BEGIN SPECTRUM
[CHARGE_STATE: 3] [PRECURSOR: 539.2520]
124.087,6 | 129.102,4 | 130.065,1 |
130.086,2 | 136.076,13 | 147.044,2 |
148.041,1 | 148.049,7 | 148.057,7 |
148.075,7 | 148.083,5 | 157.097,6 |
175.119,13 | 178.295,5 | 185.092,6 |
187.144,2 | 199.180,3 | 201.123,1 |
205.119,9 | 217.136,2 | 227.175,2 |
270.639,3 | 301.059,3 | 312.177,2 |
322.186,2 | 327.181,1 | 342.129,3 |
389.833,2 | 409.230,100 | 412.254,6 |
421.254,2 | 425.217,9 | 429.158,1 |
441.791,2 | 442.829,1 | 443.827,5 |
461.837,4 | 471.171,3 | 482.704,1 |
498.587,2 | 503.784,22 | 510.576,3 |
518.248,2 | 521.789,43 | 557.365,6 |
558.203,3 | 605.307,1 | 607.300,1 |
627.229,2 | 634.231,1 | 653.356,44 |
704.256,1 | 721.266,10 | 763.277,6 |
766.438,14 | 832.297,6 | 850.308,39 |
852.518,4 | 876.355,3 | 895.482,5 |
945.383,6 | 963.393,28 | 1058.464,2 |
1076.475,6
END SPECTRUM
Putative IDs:
  SPEDEYELLMPHR (confident, 99%)
Mods: none | Chemical formula: C70H106N18O24S | Precursor error: -0.4 ppm | Explained intensity: 65% | Cleavages seen: 10 of 12 | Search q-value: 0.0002 | Protein match: Germinal center-associated signaling and motility protein (GCSAM, Q8N6F7) | Residues: 143-155 | Species: Homo sapiens | Measured neutral mass: 1614.734 Da | Order not fixed by the main ion series: S1-P2, E3-D4
Fragment matches: 409.23 = y3, 653.36 = y5, 850.31 = b7, 963.39 = b8, 766.44 = y6, 175.12 = y1, 136.08 = immonium Y, 721.27 = b6, 205.12 = y3++, 832.30 = b7-H2O, 1076.48 = b9, 185.09 = b2, 945.38 = b8-H2O, 157.10 = a2, 763.28 = int PEDEYE, 895.48 = y7, 199.18 = int LL-CO, 342.13 = int PED, 270.64 = y4++, 558.20 = b5, 471.17 = int PEDE, 312.18 = y2, 227.18 = int LL, 1058.46 = b9-H2O, 327.18 = y5++, 634.23 = int PEDEY, 429.16 = b4

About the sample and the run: The sample is from Homo sapiens. The sample: strain: Jurkat T cells with Raji B cells; material: cell lysate; extract: Strep-Tactin affinity purification of PD-1 complexes. Proteolysis was carried out with trypsin. Mass spectrometer used: Orbitrap Fusion Lumos. Charge deconvolution was applied to those fragments whose charge was readable.